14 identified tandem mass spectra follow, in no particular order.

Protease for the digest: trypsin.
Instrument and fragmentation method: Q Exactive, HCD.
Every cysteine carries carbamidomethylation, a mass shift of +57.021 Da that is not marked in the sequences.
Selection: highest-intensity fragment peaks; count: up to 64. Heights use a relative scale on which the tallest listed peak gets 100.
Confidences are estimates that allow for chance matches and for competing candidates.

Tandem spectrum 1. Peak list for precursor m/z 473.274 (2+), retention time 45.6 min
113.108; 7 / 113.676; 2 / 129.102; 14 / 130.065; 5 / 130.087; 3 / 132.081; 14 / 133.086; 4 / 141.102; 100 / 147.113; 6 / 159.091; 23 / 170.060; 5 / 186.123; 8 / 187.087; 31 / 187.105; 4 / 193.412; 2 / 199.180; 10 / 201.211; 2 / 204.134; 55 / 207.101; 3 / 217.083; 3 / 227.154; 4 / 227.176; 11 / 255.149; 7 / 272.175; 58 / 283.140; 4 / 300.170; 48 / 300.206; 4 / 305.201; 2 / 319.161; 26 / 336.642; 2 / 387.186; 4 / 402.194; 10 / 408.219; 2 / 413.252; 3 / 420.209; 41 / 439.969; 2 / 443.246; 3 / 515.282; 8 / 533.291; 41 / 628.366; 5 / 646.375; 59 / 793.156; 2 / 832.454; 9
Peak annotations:
* 129.10 = y1-H2O
* 130.09 = y1-NH3
* 147.11 = y1
* 159.09 = immonium W
* 186.12 = y2-H2O
* 187.11 = y2-NH3
* 199.18 = internal IL-CO
* 204.13 = y2
* 217.08 = internal TD
* 227.18 = internal IL
* 272.18 = a2
* 300.17 = b2
* 319.16 = y3
* 387.19 = internal LTDG
* 402.19 = y4-H2O
* 408.22 = y7-NH3²⁺
* 413.25 = b3
* 420.21 = y4
* 443.25 = internal ILTD
* 515.28 = y5-H2O
* 533.29 = y5
* 628.37 = y6-H2O
* 646.38 = y6
* 832.45 = y7
Leading candidate: LWILTDGK - 99%
Calculated mass: 944.5331 Da
Neutral mass: 944.533 Da
Residues whose order the peaks leave open: none

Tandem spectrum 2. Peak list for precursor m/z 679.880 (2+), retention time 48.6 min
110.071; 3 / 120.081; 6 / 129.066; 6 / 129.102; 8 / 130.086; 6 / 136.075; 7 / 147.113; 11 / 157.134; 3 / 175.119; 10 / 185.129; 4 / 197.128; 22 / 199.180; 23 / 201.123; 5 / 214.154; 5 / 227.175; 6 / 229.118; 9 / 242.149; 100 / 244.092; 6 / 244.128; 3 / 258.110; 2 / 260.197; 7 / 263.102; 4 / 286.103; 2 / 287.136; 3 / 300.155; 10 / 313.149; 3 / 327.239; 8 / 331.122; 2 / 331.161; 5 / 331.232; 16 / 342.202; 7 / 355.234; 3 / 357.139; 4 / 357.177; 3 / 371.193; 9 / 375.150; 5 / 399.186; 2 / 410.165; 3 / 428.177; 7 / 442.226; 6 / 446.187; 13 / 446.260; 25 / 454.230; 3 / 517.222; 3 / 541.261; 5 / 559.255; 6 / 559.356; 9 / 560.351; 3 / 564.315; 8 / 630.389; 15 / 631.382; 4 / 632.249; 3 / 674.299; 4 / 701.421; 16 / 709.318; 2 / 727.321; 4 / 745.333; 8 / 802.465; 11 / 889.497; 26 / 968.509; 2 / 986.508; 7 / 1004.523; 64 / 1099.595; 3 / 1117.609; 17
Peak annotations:
* 129.07 = b2
* 129.10 = y1-H2O
* 130.09 = y1-NH3
* 147.11 = y1
* 157.13 = internal AL-CO
* 185.13 = internal AL
* 199.18 = internal LI-CO
* 201.12 = internal ID-CO
* 214.15 = a3
* 227.18 = internal LI
* 229.12 = internal ID
* 242.15 = b3
* 244.13 = internal TAA
* 260.20 = y2
* 300.16 = internal AID
* 327.24 = a4
* 331.16 = internal STAA
* 331.23 = y3
* 342.20 = internal LID
* 355.23 = b4
* 371.19 = internal AAID
* 375.15 = internal DSTA
* 446.26 = y4
* 701.42 = y7
* 802.47 = y8
* 889.50 = y9
* 986.51 = y10-H2O
* 1004.52 = y10
* 1099.60 = y11-H2O
* 1117.61 = y11
Leading candidate: GALIDSTAAIDALK - 99%
Calculated mass: 1357.7453 Da
Neutral mass: 1357.745 Da
Residues whose order the peaks leave open: G1-A2, A8-I10

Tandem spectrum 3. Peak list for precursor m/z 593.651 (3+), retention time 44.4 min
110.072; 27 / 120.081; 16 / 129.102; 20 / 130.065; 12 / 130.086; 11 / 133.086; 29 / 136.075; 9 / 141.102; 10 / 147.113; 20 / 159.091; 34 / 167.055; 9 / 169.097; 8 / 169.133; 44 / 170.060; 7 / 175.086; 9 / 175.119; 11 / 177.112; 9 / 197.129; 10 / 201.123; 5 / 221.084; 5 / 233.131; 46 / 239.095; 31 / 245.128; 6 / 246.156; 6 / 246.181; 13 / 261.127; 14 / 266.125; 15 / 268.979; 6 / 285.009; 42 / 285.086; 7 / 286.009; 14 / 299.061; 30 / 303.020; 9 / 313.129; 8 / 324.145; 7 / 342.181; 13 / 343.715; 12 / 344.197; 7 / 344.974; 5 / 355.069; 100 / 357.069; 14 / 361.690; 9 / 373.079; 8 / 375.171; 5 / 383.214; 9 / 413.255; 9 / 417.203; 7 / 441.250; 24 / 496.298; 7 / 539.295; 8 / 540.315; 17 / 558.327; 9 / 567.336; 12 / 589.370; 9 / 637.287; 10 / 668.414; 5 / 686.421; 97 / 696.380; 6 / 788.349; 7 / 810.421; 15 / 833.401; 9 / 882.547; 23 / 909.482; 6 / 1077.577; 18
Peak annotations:
* 110.07 = immonium H
* 120.08 = immonium F
* 129.10 = y1-H2O
* 130.09 = y1-NH3
* 147.11 = y1
* 159.09 = immonium W
* 197.13 = b2-CH4SO
* 233.13 = a2
* 246.18 = y2
* 261.13 = b2
* 342.18 = internal PPF
* 343.72 = y6²⁺
* 344.20 = internal PFV
* 375.17 = b3
* 441.25 = internal VPPF
* 540.32 = internal PPFVV
* 589.37 = y5
* 686.42 = y6
* 833.40 = b7-CH4SO
* 882.55 = y8
Leading candidate: M[+15.9949]LNAWHQPVPPFVVK - 99%
Calculated mass: 1777.9338 Da
Neutral mass: 1777.931 Da
Residues whose order the peaks leave open: M1-L2, A4-Q7, P8-V9, P11-V13

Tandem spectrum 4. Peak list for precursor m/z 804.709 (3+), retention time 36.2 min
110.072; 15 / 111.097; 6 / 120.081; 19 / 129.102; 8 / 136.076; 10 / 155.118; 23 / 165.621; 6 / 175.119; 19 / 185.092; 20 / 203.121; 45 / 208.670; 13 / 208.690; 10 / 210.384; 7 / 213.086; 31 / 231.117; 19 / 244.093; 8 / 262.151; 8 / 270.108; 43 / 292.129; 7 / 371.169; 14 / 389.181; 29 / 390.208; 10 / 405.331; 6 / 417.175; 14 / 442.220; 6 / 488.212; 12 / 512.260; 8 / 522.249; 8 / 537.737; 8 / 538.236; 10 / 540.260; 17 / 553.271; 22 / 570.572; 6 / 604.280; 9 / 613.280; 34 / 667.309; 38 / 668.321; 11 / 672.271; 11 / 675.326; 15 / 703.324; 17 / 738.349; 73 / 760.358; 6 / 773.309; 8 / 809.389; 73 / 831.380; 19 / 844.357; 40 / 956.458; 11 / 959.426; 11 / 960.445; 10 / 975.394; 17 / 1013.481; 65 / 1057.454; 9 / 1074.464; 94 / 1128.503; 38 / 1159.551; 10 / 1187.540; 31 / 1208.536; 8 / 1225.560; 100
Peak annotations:
* 110.07 = immonium H
* 120.08 = immonium F
* 136.08 = immonium Y
* 175.12 = y1
* 185.09 = internal PD-CO
* 203.12 = a2
* 213.09 = internal PD
* 231.12 = b2
* 244.09 = internal QD
* 262.15 = y2
* 270.11 = internal PDG
* 292.13 = internal YQ
* 390.21 = y3
* 417.18 = internal PDGF
* 488.21 = internal PDGFA
* 512.26 = a5
* 522.25 = b5-H2O
* 537.74 = b9²⁺
* 538.24 = b9²⁺ isotope
* 540.26 = b5
* 553.27 = y4
* 604.28 = y11-H2O²⁺
* 613.28 = y11²⁺
* 667.31 = y5
* 675.33 = a6
* 703.32 = b6
* 738.35 = y6
* 809.39 = y7
* 831.38 = b7
* 956.46 = y8
* 959.43 = b8
* 1013.48 = y9
* 1074.46 = b9
* 1128.50 = y10
* 1159.55 = a10
* 1187.54 = b10
* 1208.54 = y11-NH3
* 1225.56 = y11
Leading candidate: VMATHYQQDIPDGFAANYQSR - 99%
Calculated mass: 2411.0964 Da
Neutral mass: 2411.105 Da
Residues whose order the peaks leave open: V1-M2, A3-H5

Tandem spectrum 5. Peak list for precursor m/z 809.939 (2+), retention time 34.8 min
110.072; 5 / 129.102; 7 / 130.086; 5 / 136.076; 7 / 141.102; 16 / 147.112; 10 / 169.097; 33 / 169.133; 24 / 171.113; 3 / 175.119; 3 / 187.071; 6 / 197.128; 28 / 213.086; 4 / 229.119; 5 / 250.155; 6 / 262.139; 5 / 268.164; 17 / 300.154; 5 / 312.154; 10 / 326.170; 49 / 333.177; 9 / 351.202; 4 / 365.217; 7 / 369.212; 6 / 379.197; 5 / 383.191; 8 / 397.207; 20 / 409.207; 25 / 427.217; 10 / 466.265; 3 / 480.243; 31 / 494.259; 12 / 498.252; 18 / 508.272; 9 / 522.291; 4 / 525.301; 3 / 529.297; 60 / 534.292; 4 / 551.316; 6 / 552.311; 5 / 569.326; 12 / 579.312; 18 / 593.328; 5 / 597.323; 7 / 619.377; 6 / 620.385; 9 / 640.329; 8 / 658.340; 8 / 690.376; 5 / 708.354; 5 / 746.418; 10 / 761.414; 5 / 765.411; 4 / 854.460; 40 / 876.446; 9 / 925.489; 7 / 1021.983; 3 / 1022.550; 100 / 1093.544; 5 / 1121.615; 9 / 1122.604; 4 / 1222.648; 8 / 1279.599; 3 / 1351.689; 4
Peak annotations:
* 129.10 = y1-H2O
* 130.09 = y1-NH3
* 141.10 = a2
* 147.11 = y1
* 169.10 = b2
* 169.13 = internal PV-CO
* 171.11 = internal VA
* 187.07 = internal AD
* 197.13 = internal PV
* 229.12 = internal VE
* 250.16 = b3-H2O
* 262.14 = y2
* 268.16 = b3
* 326.17 = internal PVE
* 333.18 = y3
* 365.22 = internal VPAP
* 369.21 = a4
* 379.20 = b4-H2O
* 383.19 = internal PVAD
* 397.21 = b4
* 427.22 = internal PVET
* 480.24 = b5-H2O
* 494.26 = internal PAPVE
* 498.25 = b5
* 522.29 = internal PVEPV
* 529.30 = y5
* 552.31 = y11-H2O²⁺
* 569.33 = a6
* 579.31 = b6-H2O
* 593.33 = internal PVEPVA
* 597.32 = b6
* 640.33 = y6-H2O
* 658.34 = y6
* 765.41 = b8
* 854.46 = y8
* 925.49 = y9
* 1022.55 = y10
* 1121.62 = y11
Leading candidate: APVETVPAPVEPVADK - 99%
Calculated mass: 1617.8614 Da
Neutral mass: 1617.863 Da
Residues whose order the peaks leave open: A1-P2, P9-V10, P12-V13

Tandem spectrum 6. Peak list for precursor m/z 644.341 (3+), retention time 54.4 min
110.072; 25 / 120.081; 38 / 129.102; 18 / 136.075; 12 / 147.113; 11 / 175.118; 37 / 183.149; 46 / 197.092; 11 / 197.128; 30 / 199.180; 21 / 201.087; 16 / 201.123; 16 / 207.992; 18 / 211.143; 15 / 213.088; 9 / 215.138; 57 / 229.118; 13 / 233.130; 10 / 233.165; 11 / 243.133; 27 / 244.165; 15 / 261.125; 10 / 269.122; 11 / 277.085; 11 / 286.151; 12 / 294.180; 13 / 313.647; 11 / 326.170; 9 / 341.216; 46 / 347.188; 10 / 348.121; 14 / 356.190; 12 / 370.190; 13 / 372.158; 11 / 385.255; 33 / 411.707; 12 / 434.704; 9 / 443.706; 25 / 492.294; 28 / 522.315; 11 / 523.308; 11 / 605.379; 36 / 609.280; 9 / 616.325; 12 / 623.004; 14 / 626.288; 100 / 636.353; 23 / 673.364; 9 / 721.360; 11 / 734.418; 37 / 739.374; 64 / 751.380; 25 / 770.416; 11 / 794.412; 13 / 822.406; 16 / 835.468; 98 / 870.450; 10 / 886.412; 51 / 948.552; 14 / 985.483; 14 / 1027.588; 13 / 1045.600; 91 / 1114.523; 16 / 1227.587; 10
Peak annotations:
* 120.08 = immonium F
* 175.12 = y1
* 183.15 = internal PL-CO
* 197.13 = internal LT-H2O
* 201.12 = internal DI-CO
* 211.14 = internal PL
* 215.14 = internal LT
* 229.12 = internal DI
* 233.13 = internal IM[+15.9949]-CO
* 243.13 = internal EL
* 261.13 = internal IM[+15.9949]
* 269.12 = b2-NH3
* 286.15 = b2
* 313.65 = b5²⁺
* 370.19 = b6²⁺
* 434.70 = b7-H2O²⁺
* 443.71 = b7²⁺
* 492.29 = y4
* 523.31 = y9²⁺
* 605.38 = y5
* 623.00 = prec-CH4SO³⁺
* 626.29 = b5
* 721.36 = b6-H2O
* 734.42 = y6
* 739.37 = b6
* 822.41 = b7-CH4SO
* 835.47 = y7
* 870.45 = b15-NH3²⁺
* 886.41 = b7
* 948.55 = y8
* 1027.59 = y9-H2O
* 1045.60 = y9
Leading candidate: ERPQDIM[+15.9949]PLTELFVAR - 99%
Calculated mass: 1929.9982 Da
Neutral mass: 1930.001 Da
Residues whose order the peaks leave open: E1-R2, P3-D5, F13-A15

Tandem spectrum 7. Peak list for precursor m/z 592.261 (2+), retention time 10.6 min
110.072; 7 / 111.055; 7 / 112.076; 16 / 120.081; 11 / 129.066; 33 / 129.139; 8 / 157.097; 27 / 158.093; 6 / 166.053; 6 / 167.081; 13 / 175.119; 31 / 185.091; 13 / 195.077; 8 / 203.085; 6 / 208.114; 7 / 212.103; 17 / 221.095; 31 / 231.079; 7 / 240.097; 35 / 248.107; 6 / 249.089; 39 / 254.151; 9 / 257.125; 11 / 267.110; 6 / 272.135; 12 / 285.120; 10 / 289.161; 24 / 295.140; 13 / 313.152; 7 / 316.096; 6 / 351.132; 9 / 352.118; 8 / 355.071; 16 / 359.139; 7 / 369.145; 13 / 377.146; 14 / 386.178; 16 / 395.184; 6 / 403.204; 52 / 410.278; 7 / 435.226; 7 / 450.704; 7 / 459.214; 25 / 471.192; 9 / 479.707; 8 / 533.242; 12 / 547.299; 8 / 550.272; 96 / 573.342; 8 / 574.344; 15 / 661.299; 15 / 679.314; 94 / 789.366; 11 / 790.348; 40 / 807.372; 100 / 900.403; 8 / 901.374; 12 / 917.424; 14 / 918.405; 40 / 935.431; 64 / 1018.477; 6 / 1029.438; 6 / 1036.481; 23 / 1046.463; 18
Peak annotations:
* 120.08 = immonium F
* 158.09 = y1-NH3
* 175.12 = y1
* 185.09 = b2-CH4SO
* 221.10 = a2
* 231.08 = b2-H2O
* 249.09 = b2
* 257.13 = internal QQ
* 272.14 = y2-NH3
* 289.16 = y2
* 313.15 = b3-CH4SO
* 359.14 = b3-H2O
* 377.15 = b3
* 386.18 = y3-NH3
* 395.18 = y6-H2O²⁺
* 403.20 = y3
* 459.21 = y7-H2O²⁺
* 533.24 = y4-NH3
* 550.27 = y4
* 661.30 = y5-H2O
* 679.31 = y5
* 789.37 = y6-H2O
* 790.35 = y6-NH3
* 807.37 = y6
* 917.42 = y7-H2O
* 918.41 = y7-NH3
* 935.43 = y7
* 1018.48 = y8-H2O
* 1036.48 = y8
Leading candidate: M[+15.9949]TQQEFNNR - 99%
Calculated mass: 1182.5088 Da
Neutral mass: 1182.507 Da
Residues whose order the peaks leave open: none

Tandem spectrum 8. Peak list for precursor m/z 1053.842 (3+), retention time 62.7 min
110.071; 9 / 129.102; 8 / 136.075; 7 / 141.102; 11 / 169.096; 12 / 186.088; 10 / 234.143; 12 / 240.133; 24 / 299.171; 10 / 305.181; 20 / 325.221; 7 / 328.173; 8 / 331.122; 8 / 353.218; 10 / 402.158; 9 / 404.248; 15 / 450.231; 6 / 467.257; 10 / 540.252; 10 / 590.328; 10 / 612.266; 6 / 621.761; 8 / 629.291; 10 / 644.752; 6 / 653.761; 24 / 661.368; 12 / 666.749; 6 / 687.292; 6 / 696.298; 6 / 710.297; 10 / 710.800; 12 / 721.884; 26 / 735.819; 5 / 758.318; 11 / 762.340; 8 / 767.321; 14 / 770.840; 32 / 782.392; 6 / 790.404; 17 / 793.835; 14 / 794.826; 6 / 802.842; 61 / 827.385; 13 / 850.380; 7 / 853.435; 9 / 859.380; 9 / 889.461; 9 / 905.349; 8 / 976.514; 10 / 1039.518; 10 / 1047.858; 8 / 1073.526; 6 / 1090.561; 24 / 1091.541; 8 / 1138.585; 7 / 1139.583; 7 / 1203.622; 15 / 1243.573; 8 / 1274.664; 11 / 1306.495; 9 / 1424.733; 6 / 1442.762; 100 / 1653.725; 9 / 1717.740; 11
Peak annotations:
* 129.10 = y1-H2O
* 141.10 = internal PA-CO
* 169.10 = internal PA
* 186.09 = internal NA
* 234.14 = y2
* 240.13 = internal PAA
* 299.17 = internal INA
* 305.18 = y3
* 328.17 = b4
* 331.12 = internal GGTD
* 353.22 = internal ALPA
* 404.25 = y4
* 467.26 = internal PAALN
* 540.25 = b6
* 590.33 = y5
* 644.75 = b14-H2O²⁺
* 653.76 = b14²⁺
* 661.37 = y6
* 687.29 = b7
* 710.30 = b15²⁺
* 710.80 = b15²⁺ isotope
* 721.88 = y14²⁺
* 758.32 = b8
* 767.32 = b16²⁺
* 790.40 = y7
* 793.84 = b17-H2O²⁺
* 802.84 = b17²⁺
* 850.38 = b18-H2O²⁺
* 859.38 = b18²⁺
* 889.46 = y8
* 905.35 = b9
* 976.51 = y9
* 1047.86 = prec-H2O³⁺
* 1073.53 = y10-NH3
* 1090.56 = y10
* 1203.62 = y11
* 1274.66 = y12
* 1306.50 = b14
* 1424.73 = y14-H2O
* 1442.76 = y14
* 1717.74 = b18
Leading candidate: GGGRPDM[+15.9949]AM[+15.9949]AGGTDINALPAALNSVEAWVASK - 99%
Calculated mass: 3158.5125 Da
Neutral mass: 3158.504 Da
Residues whose order the peaks leave open: G1-R4, P5-D6, A10-D14, P19-A20, S31-K32

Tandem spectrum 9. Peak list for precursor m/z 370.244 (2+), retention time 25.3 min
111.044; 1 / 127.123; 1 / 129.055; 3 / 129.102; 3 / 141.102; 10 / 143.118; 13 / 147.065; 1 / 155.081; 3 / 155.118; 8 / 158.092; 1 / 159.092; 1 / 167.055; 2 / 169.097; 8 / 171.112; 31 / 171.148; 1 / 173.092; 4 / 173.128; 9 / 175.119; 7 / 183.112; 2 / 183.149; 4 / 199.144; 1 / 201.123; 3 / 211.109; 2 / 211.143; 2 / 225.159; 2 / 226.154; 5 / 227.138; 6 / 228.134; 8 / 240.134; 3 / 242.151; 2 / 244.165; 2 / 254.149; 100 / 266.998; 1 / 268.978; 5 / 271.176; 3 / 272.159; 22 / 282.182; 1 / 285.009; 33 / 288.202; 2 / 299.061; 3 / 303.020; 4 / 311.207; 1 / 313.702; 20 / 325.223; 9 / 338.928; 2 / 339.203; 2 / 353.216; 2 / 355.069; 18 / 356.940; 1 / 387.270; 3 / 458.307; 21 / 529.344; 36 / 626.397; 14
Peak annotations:
* 158.09 = y1-NH3
* 175.12 = y1
* 183.15 = a2
* 211.14 = b2
* 240.13 = internal PAA
* 242.15 = internal AAV
* 271.18 = y2-NH3
* 282.18 = b3
* 288.20 = y2
* 313.70 = y6²⁺
* 325.22 = a4
* 339.20 = internal PAAV
* 353.22 = b4
* 387.27 = y3
* 458.31 = y4
* 529.34 = y5
* 626.40 = y6
Leading candidate: LPAAVLR - 98%
Calculated mass: 738.4752 Da
Neutral mass: 738.473 Da
Residues whose order the peaks leave open: none

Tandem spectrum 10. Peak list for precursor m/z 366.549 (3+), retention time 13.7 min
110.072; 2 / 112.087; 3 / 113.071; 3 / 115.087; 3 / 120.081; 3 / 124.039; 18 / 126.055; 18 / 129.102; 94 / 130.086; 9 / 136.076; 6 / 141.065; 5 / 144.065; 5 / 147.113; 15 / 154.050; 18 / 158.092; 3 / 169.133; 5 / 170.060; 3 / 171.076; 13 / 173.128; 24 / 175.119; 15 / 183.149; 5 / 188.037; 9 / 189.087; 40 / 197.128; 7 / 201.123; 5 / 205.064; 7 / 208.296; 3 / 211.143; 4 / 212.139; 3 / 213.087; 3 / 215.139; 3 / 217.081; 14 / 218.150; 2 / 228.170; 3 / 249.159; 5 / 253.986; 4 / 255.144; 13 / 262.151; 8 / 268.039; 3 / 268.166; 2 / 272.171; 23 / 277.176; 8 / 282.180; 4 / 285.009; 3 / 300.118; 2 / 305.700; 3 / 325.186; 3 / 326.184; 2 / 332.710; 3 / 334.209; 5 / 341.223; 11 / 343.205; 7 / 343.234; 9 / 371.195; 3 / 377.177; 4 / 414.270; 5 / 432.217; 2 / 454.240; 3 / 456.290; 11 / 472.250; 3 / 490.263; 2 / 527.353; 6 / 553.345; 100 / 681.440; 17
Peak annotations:
* 112.09 = immonium R-NH3
* 158.09 = y1-NH3
* 173.13 = internal TV-CO
* 175.12 = y1
* 183.15 = internal PL-CO
* 189.09 = a2
* 201.12 = internal TV
* 211.14 = internal PL
* 217.08 = b2
* 228.17 = internal VK
* 255.14 = y2-NH3
* 272.17 = y2
* 277.18 = y5²⁺
* 282.18 = internal PLA
* 300.12 = b3-H2O
* 326.18 = y3-NH3
* 332.71 = y6-NH3²⁺
* 341.22 = y6²⁺
* 343.21 = y3
* 456.29 = y4
* 553.35 = y5
* 681.44 = y6
Leading candidate: SETVKPLAPR - 99%
Calculated mass: 1096.6241 Da
Neutral mass: 1096.625 Da
Residues whose order the peaks leave open: S1-E2, T3-V4

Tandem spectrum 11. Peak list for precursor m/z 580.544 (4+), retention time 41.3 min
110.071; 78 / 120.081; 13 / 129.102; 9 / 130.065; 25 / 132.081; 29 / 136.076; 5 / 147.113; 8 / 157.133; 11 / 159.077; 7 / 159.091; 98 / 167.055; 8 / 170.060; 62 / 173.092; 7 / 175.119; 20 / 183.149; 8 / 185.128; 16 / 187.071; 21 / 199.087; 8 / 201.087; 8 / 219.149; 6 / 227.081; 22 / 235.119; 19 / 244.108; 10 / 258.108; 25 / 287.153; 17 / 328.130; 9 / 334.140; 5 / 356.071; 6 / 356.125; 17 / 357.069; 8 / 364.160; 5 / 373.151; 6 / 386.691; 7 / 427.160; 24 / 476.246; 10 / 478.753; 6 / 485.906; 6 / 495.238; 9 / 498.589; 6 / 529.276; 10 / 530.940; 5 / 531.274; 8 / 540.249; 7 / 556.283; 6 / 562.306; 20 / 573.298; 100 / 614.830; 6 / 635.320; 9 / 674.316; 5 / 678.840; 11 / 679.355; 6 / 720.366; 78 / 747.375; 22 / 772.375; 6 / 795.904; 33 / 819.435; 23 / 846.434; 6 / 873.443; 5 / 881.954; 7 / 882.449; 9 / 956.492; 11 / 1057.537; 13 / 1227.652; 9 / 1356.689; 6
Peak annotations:
* 110.07 = immonium H
* 120.08 = immonium F
* 157.13 = internal AL-CO
* 159.08 = internal GE-CO
* 159.09 = immonium W
* 173.09 = internal AT
* 175.12 = y1
* 185.13 = internal AL
* 187.07 = internal GE
* 201.09 = internal EA
* 235.12 = internal PH
* 244.11 = b2
* 258.11 = internal GEA
* 287.15 = y5²⁺
* 364.16 = internal PHE
* 373.15 = b3
* 476.25 = y4
* 478.75 = y8²⁺
* 498.59 = y13³⁺
* 529.28 = y9²⁺
* 530.94 = y14³⁺
* 531.27 = y14³⁺ isotope
* 573.30 = y5
* 678.84 = y12²⁺
* 720.37 = y6
* 747.38 = y13²⁺
* 795.90 = y14²⁺
* 819.44 = y7
* 846.43 = y15²⁺
* 873.44 = y16-NH3²⁺
* 881.95 = y16²⁺
* 882.45 = y16²⁺ isotope
* 956.49 = y8
* 1057.54 = y9
* 1227.65 = y11
* 1356.69 = y12
Leading candidate: WGEALATPHEGITHVFPTAER - 99%
Calculated mass: 2318.1444 Da
Neutral mass: 2318.147 Da
Residues whose order the peaks leave open: W1-G2, A4-L5, G11-I12, T18-E20

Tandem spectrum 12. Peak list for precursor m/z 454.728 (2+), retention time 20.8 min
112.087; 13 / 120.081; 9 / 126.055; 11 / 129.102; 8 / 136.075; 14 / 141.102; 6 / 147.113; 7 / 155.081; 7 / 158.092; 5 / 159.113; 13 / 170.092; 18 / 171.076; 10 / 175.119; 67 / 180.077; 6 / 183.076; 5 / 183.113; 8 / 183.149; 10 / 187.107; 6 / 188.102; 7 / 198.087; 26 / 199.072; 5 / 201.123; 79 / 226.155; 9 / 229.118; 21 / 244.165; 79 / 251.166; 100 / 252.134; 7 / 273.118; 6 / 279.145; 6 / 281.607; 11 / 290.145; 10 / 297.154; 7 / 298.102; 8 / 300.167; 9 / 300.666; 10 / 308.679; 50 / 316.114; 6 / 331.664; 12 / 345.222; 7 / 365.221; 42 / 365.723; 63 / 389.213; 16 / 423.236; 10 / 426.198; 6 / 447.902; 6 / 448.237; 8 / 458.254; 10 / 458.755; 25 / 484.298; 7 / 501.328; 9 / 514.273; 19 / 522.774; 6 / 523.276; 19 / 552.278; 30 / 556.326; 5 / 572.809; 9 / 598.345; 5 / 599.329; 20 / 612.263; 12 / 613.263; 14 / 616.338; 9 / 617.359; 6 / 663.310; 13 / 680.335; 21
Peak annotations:
* 112.09 = immonium R-NH3
* 136.08 = immonium Y
* 158.09 = y1-NH3
* 175.12 = y1
* 201.12 = a2
* 229.12 = b2
* 273.12 = y2-NH3
* 290.15 = y2
* 331.66 = y5-H2O²⁺
* 389.21 = y3
* 552.28 = y4
* 663.31 = y5-NH3
* 680.34 = y5
Leading candidate: DLQYVDR - 99%
Calculated mass: 907.4399 Da
Neutral mass: 907.441 Da
Residues whose order the peaks leave open: D1-L2

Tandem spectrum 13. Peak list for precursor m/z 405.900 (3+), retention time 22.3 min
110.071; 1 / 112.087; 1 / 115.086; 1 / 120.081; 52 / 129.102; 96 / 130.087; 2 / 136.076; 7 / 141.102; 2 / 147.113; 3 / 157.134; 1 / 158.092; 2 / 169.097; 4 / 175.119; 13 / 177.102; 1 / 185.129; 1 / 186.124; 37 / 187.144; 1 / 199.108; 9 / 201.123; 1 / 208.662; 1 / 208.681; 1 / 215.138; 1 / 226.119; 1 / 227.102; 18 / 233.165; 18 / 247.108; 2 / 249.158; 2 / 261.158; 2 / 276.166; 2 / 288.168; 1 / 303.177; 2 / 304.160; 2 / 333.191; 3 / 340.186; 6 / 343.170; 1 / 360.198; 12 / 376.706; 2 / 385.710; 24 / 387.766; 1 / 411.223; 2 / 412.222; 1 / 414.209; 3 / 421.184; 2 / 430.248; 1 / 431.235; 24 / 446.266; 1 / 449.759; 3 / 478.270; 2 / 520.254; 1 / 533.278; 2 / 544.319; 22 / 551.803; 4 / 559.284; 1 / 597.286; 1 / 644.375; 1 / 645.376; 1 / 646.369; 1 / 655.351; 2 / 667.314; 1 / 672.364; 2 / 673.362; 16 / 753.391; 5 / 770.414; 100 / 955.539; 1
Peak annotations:
* 112.09 = immonium R-NH3
* 120.08 = immonium F
* 157.13 = internal IA-CO
* 158.09 = y1-NH3
* 175.12 = y1
* 185.13 = internal IA
* 186.12 = internal GK
* 199.11 = internal PE-CO
* 227.10 = internal PE
* 233.17 = a2
* 261.16 = b2
* 303.18 = y2
* 333.19 = internal FGK
* 340.19 = internal PEI
* 343.17 = y3-NH3
* 360.20 = y3
* 376.71 = y7-H2O²⁺
* 385.71 = y7²⁺
* 411.22 = internal PEIA
* 412.22 = internal GKPE
* 414.21 = y4-NH3
* 431.24 = y4
* 449.76 = y8²⁺
* 478.27 = y9²⁺
* 544.32 = y5
* 551.80 = y10²⁺
* 644.38 = a6
* 672.36 = b6
* 673.36 = y6
* 753.39 = y7-NH3
* 770.41 = y7
* 955.54 = y9
Leading candidate: LFGKPEIAGQR - 99%
Calculated mass: 1214.6772 Da
Neutral mass: 1214.678 Da
Residues whose order the peaks leave open: none

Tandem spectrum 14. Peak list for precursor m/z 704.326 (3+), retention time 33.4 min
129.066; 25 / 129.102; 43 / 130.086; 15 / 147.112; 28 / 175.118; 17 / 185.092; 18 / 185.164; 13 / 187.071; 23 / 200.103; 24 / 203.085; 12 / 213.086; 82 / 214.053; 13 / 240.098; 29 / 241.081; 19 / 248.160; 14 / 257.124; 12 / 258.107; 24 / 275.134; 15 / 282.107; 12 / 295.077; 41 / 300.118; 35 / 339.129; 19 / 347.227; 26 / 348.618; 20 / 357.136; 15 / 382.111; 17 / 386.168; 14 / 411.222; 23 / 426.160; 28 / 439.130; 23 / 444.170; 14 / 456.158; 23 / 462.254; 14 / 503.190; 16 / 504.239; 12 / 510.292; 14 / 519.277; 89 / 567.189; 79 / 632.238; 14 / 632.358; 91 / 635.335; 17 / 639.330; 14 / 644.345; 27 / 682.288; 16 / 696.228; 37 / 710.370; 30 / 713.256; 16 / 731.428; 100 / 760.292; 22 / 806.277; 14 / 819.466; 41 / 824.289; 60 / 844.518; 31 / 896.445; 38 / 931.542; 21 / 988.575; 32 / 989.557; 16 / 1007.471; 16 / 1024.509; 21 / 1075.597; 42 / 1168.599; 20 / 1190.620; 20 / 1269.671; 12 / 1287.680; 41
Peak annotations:
* 129.10 = y1-H2O
* 130.09 = y1-NH3
* 147.11 = y1
* 185.09 = internal PD-CO
* 213.09 = internal PD
* 240.10 = internal QE-H2O
* 258.11 = internal QE
* 282.11 = internal PDS-H2O
* 295.08 = b2
* 300.12 = internal PDS
* 347.23 = y3
* 382.11 = b3
* 386.17 = internal QEQ
* 439.13 = b4
* 444.17 = internal PDSGS
* 462.25 = y4
* 503.19 = b5-CH4SO
* 519.28 = y5
* 567.19 = b5
* 632.36 = y6
* 635.34 = y13-H2O²⁺
* 644.35 = y13²⁺
* 696.23 = b6
* 731.43 = y7
* 760.29 = b7-CH4SO
* 806.28 = b7-H2O
* 824.29 = b7
* 844.52 = y8
* 931.54 = y9
* 988.58 = y10
* 1075.60 = y11
* 1190.62 = y12
* 1269.67 = y13-H2O
* 1287.68 = y13
Leading candidate: M[+15.9949]M[+15.9949]SGQEQPDSGSIVLGDTVK - 99%
Calculated mass: 2109.9558 Da
Neutral mass: 2109.956 Da
Residues whose order the peaks leave open: T18-V19